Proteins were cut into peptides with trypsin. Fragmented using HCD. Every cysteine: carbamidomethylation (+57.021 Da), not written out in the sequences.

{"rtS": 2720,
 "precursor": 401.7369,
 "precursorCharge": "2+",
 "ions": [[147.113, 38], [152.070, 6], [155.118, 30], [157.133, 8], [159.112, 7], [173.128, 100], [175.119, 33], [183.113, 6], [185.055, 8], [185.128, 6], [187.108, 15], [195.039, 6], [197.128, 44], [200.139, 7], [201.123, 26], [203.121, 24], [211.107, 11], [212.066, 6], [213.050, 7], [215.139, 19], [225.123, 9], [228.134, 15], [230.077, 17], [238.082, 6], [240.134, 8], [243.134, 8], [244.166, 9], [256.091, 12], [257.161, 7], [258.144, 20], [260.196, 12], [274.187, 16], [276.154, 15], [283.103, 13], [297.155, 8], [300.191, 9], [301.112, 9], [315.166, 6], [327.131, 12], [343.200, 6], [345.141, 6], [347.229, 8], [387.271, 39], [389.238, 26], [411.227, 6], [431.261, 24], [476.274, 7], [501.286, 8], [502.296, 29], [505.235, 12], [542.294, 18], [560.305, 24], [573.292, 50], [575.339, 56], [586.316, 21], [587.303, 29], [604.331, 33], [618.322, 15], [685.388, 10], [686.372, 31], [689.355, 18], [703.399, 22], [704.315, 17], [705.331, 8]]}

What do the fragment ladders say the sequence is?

Taking the precursor at m/z 401.7369 with its charge of 2+, we get a neutral mass of 801.459 Da.

y ladder from the C-terminus, baseline water + proton = 19.018:
y1 147.113: +128.095 = K
y2 276.154: +129.041 = E
y3 389.238: +113.084 = L/I
y5 575.339: +186.101 = possibly S + V (order not shown)
y6 703.399: +128.060 = Q
MH+ exceeds the last y ion by 99.07, corresponding to V

Starting from a proton (1.007), the b series reads from the N-terminus:
b2 228.134: +227.127 = possibly A + R, or L/I + N, or Q + V (order not shown)
b3 315.166: +87.032 = S

Given the precursor mass, the b ion at 315.166 and the y ion at 389.238 break bonds that are 99.07 apart: V

Record: peptide VQSVLEK, matched; mass 801.460 Da, calculated. These steps cannot tell L from I.

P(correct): 0.99
Labelled peaks: y1 (147.11); a2 (200.14); b2-NH3 (211.11); b2 (228.13); y2-H2O (258.14); y2 (276.15); b3-H2O (297.16); SVL internal (300.19); b3 (315.17); y6-H2O 2+ (343.20); y3 (389.24); y5 (575.34); y6-H2O (685.39); y6-NH3 (686.37); y6 (703.40)